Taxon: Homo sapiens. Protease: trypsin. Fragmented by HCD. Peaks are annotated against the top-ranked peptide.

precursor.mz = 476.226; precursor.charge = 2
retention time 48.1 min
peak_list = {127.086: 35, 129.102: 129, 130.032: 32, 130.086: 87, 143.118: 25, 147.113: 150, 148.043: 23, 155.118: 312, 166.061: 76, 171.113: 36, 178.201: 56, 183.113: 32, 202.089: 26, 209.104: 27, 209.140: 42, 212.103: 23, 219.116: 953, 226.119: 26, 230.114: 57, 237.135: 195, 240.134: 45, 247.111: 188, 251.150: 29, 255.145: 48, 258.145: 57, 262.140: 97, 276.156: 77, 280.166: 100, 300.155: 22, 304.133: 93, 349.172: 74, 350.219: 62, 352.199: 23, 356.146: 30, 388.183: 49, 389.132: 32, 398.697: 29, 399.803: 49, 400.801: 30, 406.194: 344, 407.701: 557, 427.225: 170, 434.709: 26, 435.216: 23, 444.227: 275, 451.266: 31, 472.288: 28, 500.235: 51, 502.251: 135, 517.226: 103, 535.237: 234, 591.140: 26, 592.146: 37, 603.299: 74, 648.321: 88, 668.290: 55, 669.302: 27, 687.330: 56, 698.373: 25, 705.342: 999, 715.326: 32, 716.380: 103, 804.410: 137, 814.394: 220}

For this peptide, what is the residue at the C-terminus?
Lysine (K)

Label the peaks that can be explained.
147.113: y1 | 262.140: y2 | 349.172: y3 | 406.194: y4 | 535.237: y5 | 648.321: y6 | 705.342: y7 | 804.410: y8 | 247.111: b2 | 304.133: b3 | 129.102: y1-H2O | 130.086: y1-NH3 | 388.183: y4-H2O | 517.226: y5-H2O | 687.330: y7-H2O | 183.113: b2-CH4SO | 240.134: b3-CH4SO | 219.116: a2 | 444.227: prec-CH4SO^2 | 143.118: GL-CO internal | 171.113: GL internal | 300.155: GLE internal | 389.132: EGSD internal

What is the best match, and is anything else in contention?
M[Oxidation]VGLEGSDK
Match confidence: very strong
Looks chimeric with: VHLTPEEK, 2+, precursor 476.76. Ions: 237.135: b2 | 276.156: y2 | 350.219: b3 | 451.266: b4 | 502.251: y4 | 603.299: y5 | 716.380: y6